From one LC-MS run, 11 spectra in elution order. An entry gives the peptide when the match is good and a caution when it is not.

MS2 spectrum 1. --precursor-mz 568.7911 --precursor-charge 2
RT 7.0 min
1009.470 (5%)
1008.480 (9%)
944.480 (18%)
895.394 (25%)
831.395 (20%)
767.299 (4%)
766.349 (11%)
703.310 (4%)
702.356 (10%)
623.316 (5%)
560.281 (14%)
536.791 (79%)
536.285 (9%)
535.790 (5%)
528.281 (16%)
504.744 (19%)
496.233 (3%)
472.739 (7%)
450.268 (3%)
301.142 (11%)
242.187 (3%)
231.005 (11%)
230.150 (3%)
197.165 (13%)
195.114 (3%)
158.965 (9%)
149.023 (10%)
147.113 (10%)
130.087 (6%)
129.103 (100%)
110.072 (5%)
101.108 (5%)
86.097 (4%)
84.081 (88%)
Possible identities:
* KIEHDVVM(ox)K with a sodium ion in place of a proton (+21.982 Da); the site is not settled (confidence 85%)
* none of these (confidence 15%)
Assignments: 84.081 immonium K-NH3 | 86.097 immonium L/I | 101.108 a1 | 110.072 immonium H | 129.103 y1-H2O | 130.087 y1-NH3 | 147.113 y1 | 230.150 y2-CH4SO | 242.187 b2 | 496.233 y8-NH3++ | 504.744 y8++ | 536.791 precursor-CH4SO++ | 560.281 precursor-NH3++ | 702.356 y6-CH4SO | 766.349 y6 | 831.395 y7-CH4SO | 895.394 y7 | 944.480 y8-CH4SO | 1008.480 y8

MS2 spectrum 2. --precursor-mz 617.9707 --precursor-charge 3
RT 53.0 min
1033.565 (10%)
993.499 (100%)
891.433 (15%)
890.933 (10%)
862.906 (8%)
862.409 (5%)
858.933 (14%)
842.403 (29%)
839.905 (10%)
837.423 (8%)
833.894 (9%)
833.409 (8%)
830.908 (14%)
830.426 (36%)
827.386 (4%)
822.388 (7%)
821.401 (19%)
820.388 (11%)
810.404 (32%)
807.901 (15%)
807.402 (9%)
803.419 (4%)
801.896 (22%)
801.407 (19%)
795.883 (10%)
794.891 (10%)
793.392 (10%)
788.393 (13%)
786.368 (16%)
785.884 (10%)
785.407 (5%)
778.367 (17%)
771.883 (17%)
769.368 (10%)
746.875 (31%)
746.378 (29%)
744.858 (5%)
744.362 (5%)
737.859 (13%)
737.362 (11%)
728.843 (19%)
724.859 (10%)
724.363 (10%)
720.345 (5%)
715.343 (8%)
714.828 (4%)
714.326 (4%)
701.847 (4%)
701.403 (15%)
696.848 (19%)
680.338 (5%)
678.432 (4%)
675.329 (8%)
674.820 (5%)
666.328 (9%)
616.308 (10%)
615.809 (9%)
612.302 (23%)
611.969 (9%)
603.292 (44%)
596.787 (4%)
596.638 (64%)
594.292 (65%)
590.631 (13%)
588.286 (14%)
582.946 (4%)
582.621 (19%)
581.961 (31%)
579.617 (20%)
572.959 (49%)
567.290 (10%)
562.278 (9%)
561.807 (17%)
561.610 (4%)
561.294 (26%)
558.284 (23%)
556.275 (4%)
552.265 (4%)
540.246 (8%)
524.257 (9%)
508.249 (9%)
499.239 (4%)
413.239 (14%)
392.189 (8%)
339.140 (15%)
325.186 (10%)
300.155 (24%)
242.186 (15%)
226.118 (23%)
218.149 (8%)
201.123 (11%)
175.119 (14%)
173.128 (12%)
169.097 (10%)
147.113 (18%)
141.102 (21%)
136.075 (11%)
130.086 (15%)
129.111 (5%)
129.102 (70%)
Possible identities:
* APQVYTIPPPKEQM(ox)AK and a calcium ion in place of two protons (+37.947 Da), position not fixed by the fragments (confidence 75%)
* none of these (confidence 25%)
Assignments: 129.102 y1-H2O | 130.086 y1-NH3 | 136.075 immonium Y | 141.102 a2 | 147.113 y1 | 169.097 b2 | 201.123 y2-NH3 | 218.149 y2 | 508.249 y9-CH4SO++ | 540.246 y9++ | 594.292 y15+++ | 596.638 precursor-CH4SO+++ | 596.787 y10++ | 611.969 precursor-H2O+++ | 680.338 b12++ | 696.848 y12-CH4SO++ | 728.843 y12++ | 744.362 b13++ | 744.858 b13++ isotope | 769.368 y13-H2O++ | 810.404 y14-CH4SO++ | 833.409 y14-H2O++ | 833.894 y14-NH3++ | 842.403 y14++ | 858.933 y15-CH4SO++ | 890.933 y15++ | 891.433 y15++ isotope

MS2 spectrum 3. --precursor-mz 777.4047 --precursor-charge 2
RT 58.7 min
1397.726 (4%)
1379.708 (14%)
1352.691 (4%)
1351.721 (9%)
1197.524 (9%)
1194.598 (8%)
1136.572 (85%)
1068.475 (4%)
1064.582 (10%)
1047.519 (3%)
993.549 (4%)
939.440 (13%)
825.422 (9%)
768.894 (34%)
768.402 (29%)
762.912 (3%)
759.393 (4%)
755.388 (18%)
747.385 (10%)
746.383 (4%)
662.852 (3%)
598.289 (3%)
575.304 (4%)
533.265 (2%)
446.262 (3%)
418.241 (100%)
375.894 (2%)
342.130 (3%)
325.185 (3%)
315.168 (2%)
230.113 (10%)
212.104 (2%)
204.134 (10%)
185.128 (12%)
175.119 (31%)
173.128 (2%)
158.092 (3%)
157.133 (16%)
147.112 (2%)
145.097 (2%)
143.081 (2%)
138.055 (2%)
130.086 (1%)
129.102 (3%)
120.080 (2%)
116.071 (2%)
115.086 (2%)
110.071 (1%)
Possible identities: no reliable match

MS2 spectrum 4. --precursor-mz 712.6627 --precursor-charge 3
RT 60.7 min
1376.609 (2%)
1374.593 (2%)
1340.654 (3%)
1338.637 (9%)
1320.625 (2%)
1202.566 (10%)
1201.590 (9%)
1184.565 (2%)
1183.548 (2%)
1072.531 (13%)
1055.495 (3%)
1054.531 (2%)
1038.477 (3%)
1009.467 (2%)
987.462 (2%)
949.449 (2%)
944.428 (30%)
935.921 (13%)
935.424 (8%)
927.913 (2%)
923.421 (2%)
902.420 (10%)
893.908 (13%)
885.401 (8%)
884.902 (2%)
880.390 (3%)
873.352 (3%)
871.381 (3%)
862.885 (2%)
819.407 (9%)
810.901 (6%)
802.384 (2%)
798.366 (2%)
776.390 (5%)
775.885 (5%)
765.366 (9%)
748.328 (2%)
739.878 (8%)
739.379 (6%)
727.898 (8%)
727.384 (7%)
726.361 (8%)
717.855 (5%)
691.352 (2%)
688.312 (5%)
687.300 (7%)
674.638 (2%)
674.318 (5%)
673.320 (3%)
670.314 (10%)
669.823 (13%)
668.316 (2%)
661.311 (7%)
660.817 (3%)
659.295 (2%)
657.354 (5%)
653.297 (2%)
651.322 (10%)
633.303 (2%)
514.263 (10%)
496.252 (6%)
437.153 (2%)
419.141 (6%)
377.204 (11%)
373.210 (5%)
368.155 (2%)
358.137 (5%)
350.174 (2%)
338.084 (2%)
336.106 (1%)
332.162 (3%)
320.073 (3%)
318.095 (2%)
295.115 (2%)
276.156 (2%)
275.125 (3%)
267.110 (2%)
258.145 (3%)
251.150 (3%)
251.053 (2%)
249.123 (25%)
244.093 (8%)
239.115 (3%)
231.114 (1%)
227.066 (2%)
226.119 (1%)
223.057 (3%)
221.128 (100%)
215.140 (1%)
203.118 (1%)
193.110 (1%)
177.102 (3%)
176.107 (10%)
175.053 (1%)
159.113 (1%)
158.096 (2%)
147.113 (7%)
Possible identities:
* TFTC(mmts)SVLHEGLHNHHTEK (confidence 99%)
Bond coverage: 15 of 17 | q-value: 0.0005
Assignments: 147.113 y1 | 221.128 a2 | 223.057 internal TC(mmts)-CO | 231.114 b2-H2O | 239.115 internal HT | 249.123 b2 | 251.053 internal TC(mmts) | 251.150 internal LH | 258.145 y2-H2O | 267.110 internal HE | 275.125 internal HH | 276.156 y2 | 318.095 internal C(mmts)SV-H2O | 320.073 internal TC(mmts)S-H2O | 332.162 b3-H2O | 336.106 internal C(mmts)SV | 338.084 internal TC(mmts)S | 350.174 b3 | 368.155 internal HTE | 377.204 y3 | 437.153 internal TC(mmts)SV | 496.252 y4-H2O | 514.263 y4 | 633.303 y5-H2O | 651.322 y5 | 660.817 y11-H2O++ | 661.311 y11-NH3++ | 669.823 y11++ | 717.855 y12-NH3++ | 726.361 y12++ | 748.328 y6-NH3 | 765.366 y6 | 775.885 y13++ | 776.390 y13++ isotope | 798.366 b7 | 810.901 y14-NH3++ | 819.407 y14++ | 871.381 b15-H2O++ | 880.390 b15++ | 884.902 y15-H2O++ | 885.401 y7-NH3 | 893.908 y15++ | 902.420 y7 | 935.424 b8 | 935.921 y16-NH3++ | 944.428 y16++ | 1009.467 y17-NH3++ | 1054.531 y9-H2O | 1055.495 y9-NH3 | 1072.531 y9 | 1183.548 y10-H2O | 1184.565 y10-NH3 | 1201.590 y10 | 1320.625 y11-H2O | 1338.637 y11

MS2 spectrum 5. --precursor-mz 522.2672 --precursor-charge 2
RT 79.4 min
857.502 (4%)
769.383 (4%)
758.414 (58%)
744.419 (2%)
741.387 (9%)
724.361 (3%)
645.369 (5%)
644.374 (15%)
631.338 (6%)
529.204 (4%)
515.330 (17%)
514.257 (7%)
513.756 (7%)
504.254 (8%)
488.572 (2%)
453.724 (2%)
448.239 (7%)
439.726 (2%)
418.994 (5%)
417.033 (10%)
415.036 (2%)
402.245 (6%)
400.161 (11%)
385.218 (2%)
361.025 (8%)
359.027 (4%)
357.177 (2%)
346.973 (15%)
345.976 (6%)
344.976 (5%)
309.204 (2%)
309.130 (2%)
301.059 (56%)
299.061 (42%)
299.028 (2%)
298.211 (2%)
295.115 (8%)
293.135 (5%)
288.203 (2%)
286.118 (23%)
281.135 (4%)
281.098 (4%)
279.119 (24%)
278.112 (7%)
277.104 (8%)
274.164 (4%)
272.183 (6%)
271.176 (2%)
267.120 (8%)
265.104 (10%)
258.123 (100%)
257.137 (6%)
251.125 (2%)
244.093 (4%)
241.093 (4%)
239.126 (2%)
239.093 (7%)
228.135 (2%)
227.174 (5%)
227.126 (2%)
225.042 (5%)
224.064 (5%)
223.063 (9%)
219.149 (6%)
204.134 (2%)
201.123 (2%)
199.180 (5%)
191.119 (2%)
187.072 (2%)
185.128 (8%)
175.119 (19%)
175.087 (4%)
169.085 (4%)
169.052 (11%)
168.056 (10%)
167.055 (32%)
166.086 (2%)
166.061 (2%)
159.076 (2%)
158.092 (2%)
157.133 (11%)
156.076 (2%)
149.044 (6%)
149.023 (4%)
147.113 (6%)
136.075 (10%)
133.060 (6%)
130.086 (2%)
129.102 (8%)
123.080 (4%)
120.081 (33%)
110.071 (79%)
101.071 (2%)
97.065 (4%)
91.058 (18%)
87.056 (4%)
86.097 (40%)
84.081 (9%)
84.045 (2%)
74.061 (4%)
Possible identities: no reliable match

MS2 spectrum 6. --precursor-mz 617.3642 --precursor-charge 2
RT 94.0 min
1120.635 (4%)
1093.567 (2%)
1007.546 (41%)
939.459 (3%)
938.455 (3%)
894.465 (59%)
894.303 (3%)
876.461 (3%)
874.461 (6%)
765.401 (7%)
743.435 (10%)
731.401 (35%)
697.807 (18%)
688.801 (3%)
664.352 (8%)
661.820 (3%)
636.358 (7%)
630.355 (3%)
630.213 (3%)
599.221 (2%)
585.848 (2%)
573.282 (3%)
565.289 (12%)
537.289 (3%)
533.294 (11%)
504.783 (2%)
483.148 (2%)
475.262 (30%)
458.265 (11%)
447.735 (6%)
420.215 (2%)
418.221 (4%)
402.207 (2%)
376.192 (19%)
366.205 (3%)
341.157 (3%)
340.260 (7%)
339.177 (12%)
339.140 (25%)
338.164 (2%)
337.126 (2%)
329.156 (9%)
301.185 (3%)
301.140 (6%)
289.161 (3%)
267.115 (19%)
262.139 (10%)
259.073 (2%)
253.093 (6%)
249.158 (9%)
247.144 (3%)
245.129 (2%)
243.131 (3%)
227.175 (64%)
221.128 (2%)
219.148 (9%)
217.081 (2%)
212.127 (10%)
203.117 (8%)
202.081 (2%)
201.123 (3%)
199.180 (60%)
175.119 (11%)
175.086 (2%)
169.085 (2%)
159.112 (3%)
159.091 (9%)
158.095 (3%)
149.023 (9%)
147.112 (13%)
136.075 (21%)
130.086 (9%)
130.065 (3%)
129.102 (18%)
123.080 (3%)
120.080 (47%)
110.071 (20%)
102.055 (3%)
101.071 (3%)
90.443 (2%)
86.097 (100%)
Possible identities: unidentified

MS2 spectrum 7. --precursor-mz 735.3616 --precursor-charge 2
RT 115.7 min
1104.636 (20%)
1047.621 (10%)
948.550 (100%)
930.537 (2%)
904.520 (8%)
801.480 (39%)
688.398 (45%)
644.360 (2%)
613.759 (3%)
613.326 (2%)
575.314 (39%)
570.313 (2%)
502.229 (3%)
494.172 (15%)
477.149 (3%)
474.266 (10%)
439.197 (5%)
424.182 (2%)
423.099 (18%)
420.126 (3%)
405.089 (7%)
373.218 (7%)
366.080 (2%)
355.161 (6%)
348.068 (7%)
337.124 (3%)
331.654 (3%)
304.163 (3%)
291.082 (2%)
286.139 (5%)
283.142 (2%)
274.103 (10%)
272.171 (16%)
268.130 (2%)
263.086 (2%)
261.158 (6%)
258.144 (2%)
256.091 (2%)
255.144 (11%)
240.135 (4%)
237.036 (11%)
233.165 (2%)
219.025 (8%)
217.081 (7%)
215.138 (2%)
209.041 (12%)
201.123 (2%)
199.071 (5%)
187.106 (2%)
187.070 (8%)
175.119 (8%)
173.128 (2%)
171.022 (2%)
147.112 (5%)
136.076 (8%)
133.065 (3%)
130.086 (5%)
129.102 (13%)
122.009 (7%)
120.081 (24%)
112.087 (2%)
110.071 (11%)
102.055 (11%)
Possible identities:
* C(mmts)SEGVFLLTTTPR (confidence 99%)
Bond coverage: 11 of 12 | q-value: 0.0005
Assignments: 102.055 immonium E | 112.087 immonium R-NH3 | 120.081 immonium F | 122.009 a1 | 175.119 y1 | 187.070 internal EG | 199.071 internal SE-H2O | 209.041 a2 | 215.138 internal LT | 217.081 internal SE | 219.025 b2-H2O | 233.165 internal FL-CO | 237.036 b2 | 255.144 y2-NH3 | 256.091 internal SEG-H2O | 261.158 internal FL | 268.130 internal EGV-H2O | 272.171 y2 | 274.103 internal SEG | 286.139 internal EGV | 304.163 internal GVF | 348.068 b3-H2O | 366.080 b3 | 373.218 y3 | 405.089 b4-H2O | 423.099 b4 | 474.266 y4 | 575.314 y5 | 688.398 y6 | 801.480 y7 | 930.537 y8-H2O | 948.550 y8 | 1047.621 y9 | 1104.636 y10

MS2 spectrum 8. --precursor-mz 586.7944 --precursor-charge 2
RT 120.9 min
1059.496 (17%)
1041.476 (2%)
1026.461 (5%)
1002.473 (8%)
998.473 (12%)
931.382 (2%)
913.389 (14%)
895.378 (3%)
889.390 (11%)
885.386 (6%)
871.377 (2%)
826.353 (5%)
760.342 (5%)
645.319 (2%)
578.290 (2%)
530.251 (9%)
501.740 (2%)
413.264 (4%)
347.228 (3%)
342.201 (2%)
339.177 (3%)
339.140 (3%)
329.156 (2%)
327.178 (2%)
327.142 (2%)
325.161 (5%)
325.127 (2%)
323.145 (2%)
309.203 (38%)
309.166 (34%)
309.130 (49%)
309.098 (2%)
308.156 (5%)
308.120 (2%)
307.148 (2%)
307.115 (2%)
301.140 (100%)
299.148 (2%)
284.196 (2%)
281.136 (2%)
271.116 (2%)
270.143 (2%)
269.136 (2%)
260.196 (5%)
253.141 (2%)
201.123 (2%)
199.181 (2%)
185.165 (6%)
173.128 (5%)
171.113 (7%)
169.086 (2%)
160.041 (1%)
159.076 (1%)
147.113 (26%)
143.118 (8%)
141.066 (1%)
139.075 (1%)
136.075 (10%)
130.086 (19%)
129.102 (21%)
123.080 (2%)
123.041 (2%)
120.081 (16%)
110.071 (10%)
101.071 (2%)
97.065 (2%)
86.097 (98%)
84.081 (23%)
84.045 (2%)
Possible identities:
* LGLEDFESLK with a sodium ion in place of a proton (+21.982 Da); the site is not settled (confidence 90%)
Assignments: 84.045 immonium E-H2O | 84.081 immonium K-NH3 | 86.097 immonium L/I | 120.081 immonium F | 129.102 y1-H2O | 130.086 y1-NH3 | 143.118 a2 | 147.113 y1 | 171.113 b2 | 173.128 internal SL-CO | 201.123 internal SL | 260.196 y2 | 284.196 b3 | 347.228 y3 | 501.740 y8++ | 530.251 y9++ | 645.319 y5 | 760.342 y6 | 826.353 b7 | 871.377 y7-H2O | 889.390 y7 | 895.378 b8-H2O | 913.389 b8 | 1002.473 y8 | 1041.476 y9-H2O | 1059.496 y9

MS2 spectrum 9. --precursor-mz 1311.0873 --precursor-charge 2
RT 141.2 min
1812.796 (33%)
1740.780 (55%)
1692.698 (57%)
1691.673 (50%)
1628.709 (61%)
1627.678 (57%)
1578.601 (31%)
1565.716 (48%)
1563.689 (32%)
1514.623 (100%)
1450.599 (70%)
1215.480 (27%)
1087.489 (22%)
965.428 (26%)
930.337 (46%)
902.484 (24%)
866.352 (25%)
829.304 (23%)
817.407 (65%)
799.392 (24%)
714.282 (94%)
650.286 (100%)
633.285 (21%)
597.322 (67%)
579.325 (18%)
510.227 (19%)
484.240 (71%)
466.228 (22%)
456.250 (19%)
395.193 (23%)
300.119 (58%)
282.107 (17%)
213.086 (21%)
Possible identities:
* YGLPDSLAILSEM(ox)GEVTDGMM(diox)DTK (confidence 25%)
* YGLPDSLAILSEM(ox)GEVTDGM(diox)MDTK (confidence 15%)
* none of these (confidence 60%)
The peaks do not settle the modification site.
Assignments for the leading candidate: 282.107 internal PDS-H2O | 300.119 internal PDS | 484.240 internal PDSLA | 597.322 internal PDSLAI | 633.285 b6 | 714.282 y6 | 799.392 b8-H2O | 817.407 b8 | 829.304 y7 | 1215.480 y11 | 1578.601 y14 | 1627.678 y15-CH4SO | 1691.673 y15

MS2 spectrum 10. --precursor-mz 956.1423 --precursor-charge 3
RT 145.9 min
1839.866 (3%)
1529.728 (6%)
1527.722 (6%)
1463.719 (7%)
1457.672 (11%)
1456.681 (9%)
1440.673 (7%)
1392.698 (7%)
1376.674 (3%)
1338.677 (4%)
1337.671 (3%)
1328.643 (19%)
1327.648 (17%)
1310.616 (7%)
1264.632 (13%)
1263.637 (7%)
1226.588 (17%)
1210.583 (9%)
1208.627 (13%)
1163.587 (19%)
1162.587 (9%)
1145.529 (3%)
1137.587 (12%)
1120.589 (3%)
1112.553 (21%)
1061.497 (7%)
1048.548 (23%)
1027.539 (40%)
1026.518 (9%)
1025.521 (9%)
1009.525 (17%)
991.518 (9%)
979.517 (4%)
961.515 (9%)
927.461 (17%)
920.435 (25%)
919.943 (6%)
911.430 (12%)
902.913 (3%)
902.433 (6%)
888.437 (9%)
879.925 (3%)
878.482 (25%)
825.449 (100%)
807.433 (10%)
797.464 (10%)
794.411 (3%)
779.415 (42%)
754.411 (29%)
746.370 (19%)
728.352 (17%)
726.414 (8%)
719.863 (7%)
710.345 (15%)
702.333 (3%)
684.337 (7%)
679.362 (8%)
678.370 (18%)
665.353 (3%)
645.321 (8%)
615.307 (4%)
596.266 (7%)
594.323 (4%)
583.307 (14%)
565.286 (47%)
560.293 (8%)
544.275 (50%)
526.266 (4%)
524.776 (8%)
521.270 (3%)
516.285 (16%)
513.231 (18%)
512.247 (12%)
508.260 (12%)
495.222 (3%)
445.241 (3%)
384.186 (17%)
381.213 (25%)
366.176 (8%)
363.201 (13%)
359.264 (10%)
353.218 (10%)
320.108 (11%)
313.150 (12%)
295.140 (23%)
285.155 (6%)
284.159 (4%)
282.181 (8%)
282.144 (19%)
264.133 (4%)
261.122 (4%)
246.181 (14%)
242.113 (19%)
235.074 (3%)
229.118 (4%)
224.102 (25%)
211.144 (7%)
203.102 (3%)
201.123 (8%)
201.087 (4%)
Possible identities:
* TTPPSVYPLAPGSAAQ(deam)TNSM(ox)VTLGC(mmts)LVK (confidence 95%)
Bond coverage: 17 of 27 | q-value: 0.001
Assignments: 203.102 b2 | 224.102 internal PGS-H2O | 242.113 internal PGS | 246.181 y2 | 282.144 b3-H2O | 282.181 internal PLA | 284.159 internal PSV | 313.150 internal APGS | 320.108 internal LGC(mmts) | 359.264 y3 | 381.213 internal PPSV | 384.186 internal PGSAA | 445.241 internal YPLA | 508.260 y4 | 513.231 internal PGSAAQ(deam) | 544.275 internal PPSVY | 565.286 y5 | 583.307 b6 | 678.370 y6 | 728.352 b7-H2O | 746.370 b7 | 779.415 y7 | 878.482 y8 | 888.437 y18-CH4SO++ | 911.430 y18-H2O++ | 920.435 y18++ | 961.515 y9-CH4SO | 1009.525 b10-H2O | 1025.521 y9 | 1026.518 y9 isotope | 1027.539 b10 | 1048.548 y10-CH4SO | 1112.553 y10 | 1226.588 y11 | 1263.637 y12-CH4SO | 1310.616 y12-NH3 | 1327.648 y12 | 1328.643 y12 isotope | 1392.698 b15-H2O | 1456.681 y13 | 1457.672 y13 isotope | 1463.719 y14-CH4SO | 1527.722 y14 | 1839.866 y18

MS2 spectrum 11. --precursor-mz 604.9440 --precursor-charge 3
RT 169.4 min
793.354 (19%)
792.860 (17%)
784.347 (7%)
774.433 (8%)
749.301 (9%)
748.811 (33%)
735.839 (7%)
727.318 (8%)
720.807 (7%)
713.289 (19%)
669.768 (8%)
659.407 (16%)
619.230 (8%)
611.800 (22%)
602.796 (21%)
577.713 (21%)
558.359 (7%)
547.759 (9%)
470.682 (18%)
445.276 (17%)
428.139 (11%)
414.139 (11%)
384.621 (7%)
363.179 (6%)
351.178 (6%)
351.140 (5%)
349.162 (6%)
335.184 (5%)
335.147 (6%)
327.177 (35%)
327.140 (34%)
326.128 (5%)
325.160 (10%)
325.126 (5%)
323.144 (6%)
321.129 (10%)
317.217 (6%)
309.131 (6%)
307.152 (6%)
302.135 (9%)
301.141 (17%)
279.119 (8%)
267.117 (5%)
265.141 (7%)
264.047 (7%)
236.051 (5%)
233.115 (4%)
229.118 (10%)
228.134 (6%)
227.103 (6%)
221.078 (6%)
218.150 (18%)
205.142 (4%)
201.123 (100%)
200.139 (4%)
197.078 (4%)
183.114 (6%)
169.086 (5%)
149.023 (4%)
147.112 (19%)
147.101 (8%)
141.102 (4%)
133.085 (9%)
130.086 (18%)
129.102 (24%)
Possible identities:
* DLNC(mmts)VPEIADTLGAVAK plus a calcium ion in place of two protons (+37.947 Da), site not determined (confidence 90%)
Assignments: 129.102 y1-H2O | 130.086 y1-NH3 | 147.112 y1 | 200.139 y2-H2O | 201.123 a2 | 218.150 y2 | 228.134 internal GAV | 229.118 b2 | 317.217 y3 | 445.276 y5 | 558.359 y6 | 602.796 y12-H2O++ | 611.800 y12++ | 659.407 y7 | 727.318 y14-NH3++ | 735.839 y14++ | 774.433 y8 | 784.347 y15-NH3++ | 792.860 y15++

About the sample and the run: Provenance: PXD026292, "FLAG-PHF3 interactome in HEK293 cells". Species sampled: Homo sapiens. The study identifies PHF3 as a reader of the phosphorylated RNA polymerase II C-terminal domain and a regulator of transcription and mRNA stability. This dataset maps the PHF3 interactome: FLAG-tagged PHF3 was transiently expressed in HEK293T cells and immunoprecipitated with anti-FLAG beads, with empty-vector immunoprecipitations as controls, across several independent experiments. Proteins were digested with trypsin. For these measurements the instrument was Q Exactive and fragmentation was done by HCD.